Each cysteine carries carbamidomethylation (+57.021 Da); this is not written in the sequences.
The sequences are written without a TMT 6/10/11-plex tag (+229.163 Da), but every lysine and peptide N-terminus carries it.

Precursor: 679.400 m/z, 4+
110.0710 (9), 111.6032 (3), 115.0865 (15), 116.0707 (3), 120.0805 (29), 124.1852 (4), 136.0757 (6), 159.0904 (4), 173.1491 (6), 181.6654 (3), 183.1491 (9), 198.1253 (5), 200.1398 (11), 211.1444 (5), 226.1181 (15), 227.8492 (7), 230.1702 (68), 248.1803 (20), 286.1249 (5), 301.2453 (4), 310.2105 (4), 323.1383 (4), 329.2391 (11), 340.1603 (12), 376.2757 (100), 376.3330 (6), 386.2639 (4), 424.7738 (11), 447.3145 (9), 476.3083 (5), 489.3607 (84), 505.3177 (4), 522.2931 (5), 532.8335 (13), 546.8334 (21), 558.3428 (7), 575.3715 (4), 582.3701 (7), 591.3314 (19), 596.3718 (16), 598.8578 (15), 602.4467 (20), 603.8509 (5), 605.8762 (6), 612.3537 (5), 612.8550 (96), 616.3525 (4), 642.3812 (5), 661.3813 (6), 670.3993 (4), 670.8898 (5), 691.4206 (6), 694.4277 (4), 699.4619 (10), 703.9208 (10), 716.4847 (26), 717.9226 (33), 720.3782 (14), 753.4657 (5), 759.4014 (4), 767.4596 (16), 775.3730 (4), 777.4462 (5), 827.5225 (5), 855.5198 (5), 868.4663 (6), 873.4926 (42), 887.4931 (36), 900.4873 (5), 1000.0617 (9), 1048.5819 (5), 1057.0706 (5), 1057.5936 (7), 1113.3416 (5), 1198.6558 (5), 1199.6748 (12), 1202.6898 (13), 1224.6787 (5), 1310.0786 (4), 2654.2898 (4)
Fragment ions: {"376.28": "y_1", "489.36": "y_2", "602.45": "y_3", "716.48": "y_4", "329.24": "b_1", "476.31": "b_2", "591.33": "b_3", "720.38": "b_4", "612.86": "b_6^2+", "661.38": "b_7^2+", "717.92": "b_8^2+", "767.46": "b_9^2+", "887.49": "b_11^2+", "1000.06": "b_13^2+", "1057.07": "b_14^2+", "699.46": "y_4-NH3", "827.52": "y_5-NH3", "603.85": "b_6-H2O^2+", "301.25": "a_1", "183.15": "PL-CO internal", "198.13": "PQ-CO internal", "211.14": "PL internal", "226.12": "PQ internal", "310.21": "PLV internal", "340.16": "PQN internal", "120.08": "immonium F", "230.17": "intact tag"}
Rank 1: VFDEFKPLVEE(-h2o)PQNLIK (prob. 0.45); alternatively VFDEFKPLVE(-h2o)EPQNLIK (prob. 0.40)
The fragments leave the site open.
Source protein: Albumin (ALB, P02768); Neutral mass: 2713.571 Da

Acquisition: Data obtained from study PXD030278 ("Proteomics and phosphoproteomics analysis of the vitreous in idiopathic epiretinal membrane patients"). Organism(s): Homo sapiens. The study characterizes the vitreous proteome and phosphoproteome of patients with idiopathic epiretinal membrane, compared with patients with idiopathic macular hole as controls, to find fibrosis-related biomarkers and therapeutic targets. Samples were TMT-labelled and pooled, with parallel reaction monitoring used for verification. Recorded for this sample: material: vitreous humor. The peptides come from proteins digested with trypsin. Spectra were recorded on Orbitrap Exploris 480 using HCD fragmentation.